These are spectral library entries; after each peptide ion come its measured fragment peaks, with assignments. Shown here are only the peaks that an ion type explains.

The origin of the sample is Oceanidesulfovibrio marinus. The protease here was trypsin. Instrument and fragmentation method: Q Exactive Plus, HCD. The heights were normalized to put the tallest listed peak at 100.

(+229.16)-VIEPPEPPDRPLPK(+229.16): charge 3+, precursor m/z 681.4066
230.1697 46 cleaved tag
301.2431 8 a1
329.2375 15 b1
376.2747 21 y1
420.2859 18 y5^2
442.3210 10 b2
473.3273 10 y2
566.3387 11 y8-NH3^2
571.3641 39 b3
574.8521 100 y8^2
683.4616 6 y4
736.4263 38 y11^2
857.4896 8 y13^2
894.5123 28 b6
Estimated confidence: 99%

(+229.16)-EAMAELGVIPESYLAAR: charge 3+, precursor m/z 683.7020
175.1187 8 y1
230.1698 8 cleaved tag
453.7368 26 y8^2
561.2893 8 b3
632.3268 12 b4
680.3717 21 y6
761.3690 45 b5
809.4133 8 y7
874.4521 8 b6
906.4669 100 y8
931.4745 59 b7
1019.5538 9 y9
1030.5428 26 b8
Estimated confidence: 99%